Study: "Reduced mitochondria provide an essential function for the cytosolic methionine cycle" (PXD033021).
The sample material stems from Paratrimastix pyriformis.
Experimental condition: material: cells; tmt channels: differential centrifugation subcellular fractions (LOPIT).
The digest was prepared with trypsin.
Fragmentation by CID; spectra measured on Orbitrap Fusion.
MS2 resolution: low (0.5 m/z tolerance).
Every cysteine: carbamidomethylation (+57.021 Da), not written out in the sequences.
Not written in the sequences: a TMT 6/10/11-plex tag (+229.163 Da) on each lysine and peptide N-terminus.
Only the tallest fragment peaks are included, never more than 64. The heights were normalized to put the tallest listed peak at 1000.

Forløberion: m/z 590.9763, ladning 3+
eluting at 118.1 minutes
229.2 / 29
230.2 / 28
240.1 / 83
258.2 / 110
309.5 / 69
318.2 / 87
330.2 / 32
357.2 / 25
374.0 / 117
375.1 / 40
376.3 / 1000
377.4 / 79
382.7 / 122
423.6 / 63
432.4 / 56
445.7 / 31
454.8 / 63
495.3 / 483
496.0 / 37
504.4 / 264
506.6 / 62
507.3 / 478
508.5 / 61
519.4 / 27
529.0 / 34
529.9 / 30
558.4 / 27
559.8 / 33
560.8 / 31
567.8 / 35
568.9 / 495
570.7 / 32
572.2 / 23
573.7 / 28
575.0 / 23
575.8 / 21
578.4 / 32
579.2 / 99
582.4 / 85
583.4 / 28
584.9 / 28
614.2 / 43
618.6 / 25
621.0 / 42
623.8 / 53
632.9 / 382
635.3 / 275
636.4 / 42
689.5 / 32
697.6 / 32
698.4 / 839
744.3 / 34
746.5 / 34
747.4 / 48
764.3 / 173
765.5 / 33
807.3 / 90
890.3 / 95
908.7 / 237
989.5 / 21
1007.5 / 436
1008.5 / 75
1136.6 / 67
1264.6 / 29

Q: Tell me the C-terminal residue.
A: K (lysine).

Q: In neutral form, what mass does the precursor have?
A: The calculation (m/z − 1.00728) × 3 returns 1769.907 Da.

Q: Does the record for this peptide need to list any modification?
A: The answer is no.

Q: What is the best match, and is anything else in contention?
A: FEDWTVEQMK
Confidence in the match: 0.99

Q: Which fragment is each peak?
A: 376.3 = y1 | 507.3 = y2 | 635.3 = y3 | 318.2 = y3++ | 764.3 = y4 | 382.7 = y4++ | 432.4 = y5++ | 807.3 = b4 | 908.7 = b5 | 454.8 = b5++ | 1007.5 = b6 | 504.4 = b6++ | 1136.6 = b7 | 568.9 = b7++ | 1264.6 = b8 | 632.9 = b8++ | 746.5 = y4-H2O | 747.4 = y4-NH3 | 890.3 = b5-H2O | 989.5 = b6-H2O | 495.3 = b6-H2O++ | 508.5 = y2 13C | 636.4 = y3 13C | 765.5 = y4 13C | 1008.5 = b6 13C

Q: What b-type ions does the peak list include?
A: b4, b5, b6, b7 and b8.

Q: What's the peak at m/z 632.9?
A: m/z: 632.9 | Ion: b8++ | Description: the first 8 residues (FEDWTVEQ), charge 2+

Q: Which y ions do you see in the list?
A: y1, y2, y3, y4 and y5.

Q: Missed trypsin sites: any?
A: None.